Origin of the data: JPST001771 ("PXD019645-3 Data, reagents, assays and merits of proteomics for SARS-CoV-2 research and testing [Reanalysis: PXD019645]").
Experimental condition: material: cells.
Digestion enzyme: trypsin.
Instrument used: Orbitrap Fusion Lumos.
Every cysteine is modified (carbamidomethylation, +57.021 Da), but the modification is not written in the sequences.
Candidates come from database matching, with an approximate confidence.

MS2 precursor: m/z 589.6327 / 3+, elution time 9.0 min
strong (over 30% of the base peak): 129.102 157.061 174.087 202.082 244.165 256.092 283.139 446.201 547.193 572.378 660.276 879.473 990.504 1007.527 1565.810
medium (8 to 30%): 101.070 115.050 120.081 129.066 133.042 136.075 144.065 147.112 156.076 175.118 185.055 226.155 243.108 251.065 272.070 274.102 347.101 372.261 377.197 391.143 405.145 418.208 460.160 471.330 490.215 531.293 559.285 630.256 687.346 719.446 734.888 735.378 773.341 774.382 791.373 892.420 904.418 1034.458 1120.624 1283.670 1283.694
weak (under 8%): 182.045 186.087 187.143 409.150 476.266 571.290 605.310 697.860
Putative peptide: NSPGQYIQCFTVKPK (very high)
Formula: C79H123N21O23S
Monoisotopic mass: 1765.8821 Da
Mass error: -3.3 ppm
Explained intensity: 59%
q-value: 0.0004
Peak annotations: 101.070 Q immonium, 120.081 F immonium, 129.102 y(1)-H2O, 133.042 C(cam) immonium, 136.075 Y immonium, 147.112 y(1), 174.087 a(2), 185.055 b(2)-NH3, 186.087 GQ internal, 202.082 b(2), 226.155 y(2)-H2O, 244.165 y(2), 283.139 PGQ internal, 372.261 y(3), 446.201 PGQY internal, 471.330 y(4), 559.285 PGQYI internal, 572.378 y(5), 630.256 b(6)-NH3, 687.346 PGQYIQ internal, 697.860 y(11)-NH3^2+, 719.446 y(6), 734.888 y(12)^2+, 879.473 y(7), 990.504 y(8)-NH3, 1007.527 y(8), 1120.624 y(9), 1283.670 y(10), 1565.810 y(13)